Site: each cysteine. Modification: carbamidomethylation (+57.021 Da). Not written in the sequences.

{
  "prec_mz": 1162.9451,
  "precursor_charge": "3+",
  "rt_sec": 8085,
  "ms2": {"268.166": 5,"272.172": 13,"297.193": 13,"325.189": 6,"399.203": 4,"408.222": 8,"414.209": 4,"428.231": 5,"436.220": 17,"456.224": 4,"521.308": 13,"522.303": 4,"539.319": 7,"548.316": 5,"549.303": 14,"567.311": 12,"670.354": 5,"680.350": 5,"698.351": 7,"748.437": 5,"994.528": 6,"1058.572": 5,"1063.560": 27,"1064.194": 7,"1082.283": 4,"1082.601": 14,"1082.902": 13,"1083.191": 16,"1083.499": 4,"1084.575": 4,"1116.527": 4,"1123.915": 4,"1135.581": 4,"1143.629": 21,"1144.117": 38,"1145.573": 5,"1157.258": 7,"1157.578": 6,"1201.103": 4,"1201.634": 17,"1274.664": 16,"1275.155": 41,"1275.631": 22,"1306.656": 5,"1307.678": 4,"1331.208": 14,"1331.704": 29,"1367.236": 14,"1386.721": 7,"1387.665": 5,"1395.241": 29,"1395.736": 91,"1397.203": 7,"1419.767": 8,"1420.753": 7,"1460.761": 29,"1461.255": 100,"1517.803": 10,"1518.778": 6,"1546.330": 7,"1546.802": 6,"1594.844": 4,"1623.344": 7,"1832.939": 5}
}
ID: ELGPGIMGAIFDGIQRPLSDISNQTQSIYIPR
Confidence: 0.90
PTMs: none
Theoretical neutral mass: 3485.7977 Da
Explained intensity: 62%
Cleavages seen: 13 of 31
Protein's organism: Cricetulus griseus
Precursor neutral mass: 3485.813 Da
Cleavage: one end was not made by the enzyme
Order not fixed by the main ion series: E1-I6, G8-A9, G13-I14, R16-D20, S22-Q26, S27-I28, Y29-I30, P31-R32
Annotated peaks:
268.166: internal LGP
272.172: y2
325.189: internal LGPG
436.220: b5-H2O
539.319: a6
548.316: y4
549.303: b6-H2O
567.311: b6
680.350: b7-H2O
698.351: b7
748.437: y6
994.528: y17++
1058.572: y18++
1143.629: y20++
1157.258: precursor-NH3+++
1201.103: y21++
1201.634: y10-H2O
1274.664: y22++
1275.155: y22++ iso1
1306.656: y11
1331.208: y23++
1331.704: y23++ iso1
1386.721: y25-NH3++
1395.241: y25++
1395.736: y25++ iso1
1419.767: y12
1460.761: y26++
1461.255: b28-H2O++

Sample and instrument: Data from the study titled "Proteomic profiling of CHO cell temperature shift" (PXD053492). Source species: Cricetulus griseus. Sample details: strain: CHO-K1 (monoclonal antibody producing); material: cells; medium: SFM-II; treatment: 37 °C (no shift). Protease: trypsin. Mass spectrometer: Orbitrap Eclipse. Fragmentation method: HCD.